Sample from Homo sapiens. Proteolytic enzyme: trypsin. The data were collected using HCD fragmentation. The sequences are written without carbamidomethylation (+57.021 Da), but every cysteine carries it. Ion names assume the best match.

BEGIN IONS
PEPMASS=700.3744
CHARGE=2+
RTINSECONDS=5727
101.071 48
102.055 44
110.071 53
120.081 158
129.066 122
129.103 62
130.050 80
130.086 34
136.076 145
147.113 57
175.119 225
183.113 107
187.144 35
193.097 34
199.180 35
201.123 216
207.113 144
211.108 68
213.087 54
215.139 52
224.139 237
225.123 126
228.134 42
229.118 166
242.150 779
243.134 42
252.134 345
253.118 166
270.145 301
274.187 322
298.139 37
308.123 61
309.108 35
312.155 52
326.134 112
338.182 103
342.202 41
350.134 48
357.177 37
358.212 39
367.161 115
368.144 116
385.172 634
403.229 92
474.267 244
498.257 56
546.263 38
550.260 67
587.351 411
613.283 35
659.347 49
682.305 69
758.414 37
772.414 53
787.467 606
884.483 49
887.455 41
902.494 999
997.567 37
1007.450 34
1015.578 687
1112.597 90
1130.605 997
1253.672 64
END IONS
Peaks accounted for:
- 175.119: y1 +R
- 274.187: y2 +V
- 403.229: y3 +E
- 474.267: y4 +A
- 587.351: y5 +I
- 787.467: y7 +SI
- 902.494: y8 +D
- 1015.578: y9 +L
- 1130.605: y10 +D
- 270.145: b2 +(ac)-NL
- 385.172: b3 +D
- 498.257: b4 +L
- 613.283: b5 +D
- 884.483: y8-H2O
- 997.567: y9-H2O
- 1112.597: y10-H2O
- 252.134: b2-H2O
- 253.118: b2-NH3
- 367.161: b3-H2O
- 368.144: b3-NH3
- 682.305: b6-H2O
- 129.066: a1
- 242.150: a2
- 357.177: a3
- 183.113: int(SI-H2O)
- 201.123: int(SI)
- 229.118: int(LD)
- 342.202: int(LDL)
- 102.055: imm E
Match: (ac)-NLDLDSIIAEVR
Est. probability: 99%
Modified residues: acetylation on the N-terminus
Calculated mass: 1398.7355 Da
Mass error: -0.9 ppm
Backbone bonds with an ion: 9 of 11
Order taken from the database: N1-L2, S6-I7